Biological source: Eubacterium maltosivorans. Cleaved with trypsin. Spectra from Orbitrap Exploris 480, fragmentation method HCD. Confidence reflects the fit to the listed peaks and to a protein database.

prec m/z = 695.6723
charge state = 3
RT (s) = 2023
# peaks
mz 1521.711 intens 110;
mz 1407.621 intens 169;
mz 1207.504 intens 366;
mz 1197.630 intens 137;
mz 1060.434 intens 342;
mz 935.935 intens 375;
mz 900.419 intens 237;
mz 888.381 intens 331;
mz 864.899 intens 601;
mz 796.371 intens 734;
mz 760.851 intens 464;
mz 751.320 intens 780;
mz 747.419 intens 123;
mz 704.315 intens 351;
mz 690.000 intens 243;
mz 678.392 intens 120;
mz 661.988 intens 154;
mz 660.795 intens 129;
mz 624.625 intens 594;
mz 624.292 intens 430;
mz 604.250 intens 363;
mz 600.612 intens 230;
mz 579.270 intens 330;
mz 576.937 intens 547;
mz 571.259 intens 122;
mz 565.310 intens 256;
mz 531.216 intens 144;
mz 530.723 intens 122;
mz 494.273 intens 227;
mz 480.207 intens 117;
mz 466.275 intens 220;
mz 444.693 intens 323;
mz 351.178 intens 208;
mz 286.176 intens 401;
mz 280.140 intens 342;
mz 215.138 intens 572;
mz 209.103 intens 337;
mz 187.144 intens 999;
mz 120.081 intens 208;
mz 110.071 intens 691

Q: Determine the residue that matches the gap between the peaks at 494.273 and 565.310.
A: Gap 71.037: alanine (A), residue mass 71.037.

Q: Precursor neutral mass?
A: The expression (m/z − 1.00728) × 3 evaluates to 2083.995 Da.

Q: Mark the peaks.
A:
  110.071 imm. H
  120.081 imm. F
  187.144 a2
  209.103 internal AH
  215.138 b2
  280.140 internal AAH
  286.176 b3
  351.178 internal AAHA
  444.693 y8++
  466.275 a5
  480.207 y4
  494.273 b5
  530.723 y10++
  565.310 b6
  579.270 y5
  600.612 y17+++
  604.250 y11++
  624.292 y18+++
  624.625 y18+++ 13C
  660.795 y12++
  661.988 y19+++
  678.392 b7
  690.000 p-NH3+++
  704.315 y13++
  747.419 b8-H2O
  751.320 y7
  760.851 y14++
  796.371 y15++
  864.899 y16++
  888.381 y8
  900.419 y17++
  935.935 y18++
  1060.434 y10
  1197.630 b12
  1207.504 y11
  1407.621 y13

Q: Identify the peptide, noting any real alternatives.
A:
1. TLAAHALSIFGDHGDVMACR [0.99]